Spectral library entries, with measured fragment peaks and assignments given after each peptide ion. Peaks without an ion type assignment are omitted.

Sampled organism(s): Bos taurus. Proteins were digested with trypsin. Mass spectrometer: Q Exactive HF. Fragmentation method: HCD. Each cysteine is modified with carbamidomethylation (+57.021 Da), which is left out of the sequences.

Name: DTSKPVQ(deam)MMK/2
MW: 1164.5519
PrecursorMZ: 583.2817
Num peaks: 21
129.102 92 y1-H2O
130.086 24 y1-NH3
147.113 44 y1
189.087 20 a2
199.073 15 b2-H2O
217.084 12 b2
278.153 17 y2
286.104 5 b3-H2O
326.171 19 int(PVQ(deam))
409.197 15 y3
431.730 5 y7^2
457.212 29 int(PVQ(deam)M)
538.241 13 y4
574.281 13 precursor-H2O^2
574.787 15 precursor-H2O^2 M+1
588.253 8 int(PVQ(deam)MM)
734.357 100 y6
757.376 18 b7
862.442 9 y7
888.422 8 b8
949.480 12 y8
Confidence: secure, 99%

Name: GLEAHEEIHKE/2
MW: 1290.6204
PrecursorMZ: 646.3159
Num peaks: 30
110.071 69 imm(H)
143.118 72 a2
171.112 76 b2
258.147 22 y2-H2O
276.155 100 y2
300.156 47 b3
413.216 36 y3
461.230 39 y7^2
480.256 25 a5
487.741 15 y8-H2O^2
488.241 16 y8-H2O^2 M+1
496.746 30 y8^2
508.248 16 b5
508.742 22 b9^2
509.240 38 int(HEEI)
552.267 26 y9-H2O^2
561.266 15 y9^2
572.793 50 b10^2
637.315 65 precursor-H2O^2
638.309 42 y5-NH3
766.333 53 b7
767.348 17 y6-NH3
784.388 35 y6
879.416 48 b8
921.447 56 y7
974.477 14 y8-H2O
988.490 20 a9
992.487 30 y8
1016.489 49 b9
1121.525 17 y9
Confidence: secure, 99%